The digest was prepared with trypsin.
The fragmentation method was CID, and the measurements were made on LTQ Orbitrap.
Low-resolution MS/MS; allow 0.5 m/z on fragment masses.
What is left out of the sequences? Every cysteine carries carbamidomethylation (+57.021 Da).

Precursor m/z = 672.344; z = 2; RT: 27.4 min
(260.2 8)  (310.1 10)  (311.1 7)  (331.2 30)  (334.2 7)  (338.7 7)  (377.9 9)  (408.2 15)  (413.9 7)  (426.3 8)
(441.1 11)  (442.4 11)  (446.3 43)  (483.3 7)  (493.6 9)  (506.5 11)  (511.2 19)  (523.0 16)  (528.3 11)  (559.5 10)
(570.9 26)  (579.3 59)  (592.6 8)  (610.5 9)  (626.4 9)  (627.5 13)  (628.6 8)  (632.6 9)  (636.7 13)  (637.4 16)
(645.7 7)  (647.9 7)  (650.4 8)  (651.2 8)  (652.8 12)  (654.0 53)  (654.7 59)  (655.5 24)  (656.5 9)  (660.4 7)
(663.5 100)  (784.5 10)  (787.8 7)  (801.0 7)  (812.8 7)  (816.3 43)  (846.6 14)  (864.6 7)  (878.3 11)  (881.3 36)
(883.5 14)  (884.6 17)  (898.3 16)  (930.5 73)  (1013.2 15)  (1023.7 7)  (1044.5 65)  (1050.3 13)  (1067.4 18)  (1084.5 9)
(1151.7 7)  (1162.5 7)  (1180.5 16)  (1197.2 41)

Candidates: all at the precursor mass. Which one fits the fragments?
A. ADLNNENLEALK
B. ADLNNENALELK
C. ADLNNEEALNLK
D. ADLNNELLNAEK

Result: A, ADLNNENLEALK. Matches (b and y ions) = 14 for A, 11 for B, 11 for C and 10 for D.

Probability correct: 99%
Fragment annotation: 260.2 y2, 331.2 y3, 511.2 b5-NH3, 523.0 y9^2, 528.3 b5, 579.3 y10^2, 663.5 precursor-H2O^2, 816.3 y7, 884.6 b8, 930.5 y8, 1044.5 y9, 1067.4 b10-NH3, 1084.5 b10, 1180.5 b11-NH3